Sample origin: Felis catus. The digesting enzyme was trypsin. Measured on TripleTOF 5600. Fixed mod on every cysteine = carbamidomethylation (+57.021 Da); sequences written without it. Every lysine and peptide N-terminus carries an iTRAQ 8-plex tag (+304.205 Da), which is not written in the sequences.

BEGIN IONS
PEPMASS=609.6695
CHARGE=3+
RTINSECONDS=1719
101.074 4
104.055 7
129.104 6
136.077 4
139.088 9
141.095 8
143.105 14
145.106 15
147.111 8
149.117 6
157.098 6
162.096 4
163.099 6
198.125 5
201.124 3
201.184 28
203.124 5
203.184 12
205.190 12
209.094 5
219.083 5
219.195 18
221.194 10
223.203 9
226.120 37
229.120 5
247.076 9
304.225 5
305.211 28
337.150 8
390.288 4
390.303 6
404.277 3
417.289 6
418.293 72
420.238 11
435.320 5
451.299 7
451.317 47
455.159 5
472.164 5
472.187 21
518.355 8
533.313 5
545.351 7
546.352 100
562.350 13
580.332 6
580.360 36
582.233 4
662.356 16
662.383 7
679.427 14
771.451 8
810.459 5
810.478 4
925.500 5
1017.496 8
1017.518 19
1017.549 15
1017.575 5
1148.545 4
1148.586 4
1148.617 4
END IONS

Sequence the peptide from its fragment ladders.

The precursor is at m/z 609.6695, its charge is 3+, and its neutral mass is 1825.987 Da.

Take water plus a proton (19.018) as the start and read the y series from the C-terminus:
y1 451.317: +432.299 = K(+304.21)
y2 580.360: +129.043 = E
y3 679.427: +99.067 = V
y4 810.478: +131.051 = M
y5 925.500: +115.022 = D
Delta mass, final y ion to intact peptide (MH+): 901.49 = a stretch that the mass alone does not identify

b series read N-terminus first; origin at a proton (1.007):
b1 418.293: +417.286 = L/I with the terminal +304.21
b2 546.352: +128.059 = Q
b4 771.451: +225.099 = a gap, perhaps P + Q

Joining the ladders at b 771.451 and y 925.500: 131.05 = M

The steps fix LQ(225.099 Da)MDMVEK, where a mass stands for residues that they leave open. Read L as L or I.

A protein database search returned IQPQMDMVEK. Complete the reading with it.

Gap 225.099 -> PQ (225.111)
The peptide's calculated mass is 1825.989 Da.

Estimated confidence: almost certain, 99%
Assigned peaks:
y1	451.317
y2	580.360
y3	679.427
y4	810.478
y5	925.500
b1	418.293
b2	546.352
b4	771.451
b6	1017.549
b7	1148.586
y2-H2O	562.350
a1	390.303
a2	518.355
QP-CO internal	198.125
VE-CO internal	201.124
QP internal	226.120
VE internal	229.120
MD internal	247.076
PQMD internal	472.187
M immonium	104.055
tag ion	305.211